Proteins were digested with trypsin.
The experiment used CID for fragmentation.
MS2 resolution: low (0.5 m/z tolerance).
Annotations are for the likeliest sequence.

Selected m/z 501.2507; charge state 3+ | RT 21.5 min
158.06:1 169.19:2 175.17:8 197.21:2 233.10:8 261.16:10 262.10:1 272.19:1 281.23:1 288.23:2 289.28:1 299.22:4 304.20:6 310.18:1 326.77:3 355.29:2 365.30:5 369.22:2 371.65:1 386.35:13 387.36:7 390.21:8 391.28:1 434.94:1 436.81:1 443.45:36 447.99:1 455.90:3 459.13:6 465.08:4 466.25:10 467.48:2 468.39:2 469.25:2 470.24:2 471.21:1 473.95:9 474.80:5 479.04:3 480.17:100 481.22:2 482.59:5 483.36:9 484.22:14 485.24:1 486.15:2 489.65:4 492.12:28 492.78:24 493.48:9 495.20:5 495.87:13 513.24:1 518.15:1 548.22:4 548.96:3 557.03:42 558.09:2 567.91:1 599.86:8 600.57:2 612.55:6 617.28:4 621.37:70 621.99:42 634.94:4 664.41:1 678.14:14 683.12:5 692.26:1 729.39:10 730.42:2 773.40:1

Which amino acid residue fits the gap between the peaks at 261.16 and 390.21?
Peak-to-peak difference 129.05; matches glutamate (E), residue mass 129.04.

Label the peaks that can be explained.
  175.17 y1
  233.10 a2
  261.16 b2
  304.20 y2
  365.30 y6(2+)
  390.21 b3
  391.28 b3+i
  443.45 y7(2+)
  492.78 y8(2+)
  557.03 y9(2+)
  599.86 b10(2+)
  617.28 b5
  621.37 y10(2+)
  678.14 y11(2+)
  729.39 y6
  730.42 y6+i

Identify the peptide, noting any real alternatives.
1. M[Oxidation]LEQVRPQAEER	0.99

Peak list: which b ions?
b2, b3, b5 and b10.

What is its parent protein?
Trigger factor (tig, A0A1M6FL79, Butyrivibrio fibrisolvens), residues 344 to 355.

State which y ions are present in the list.
y1, y2, y6, y7, y8, y9, y10 and y11.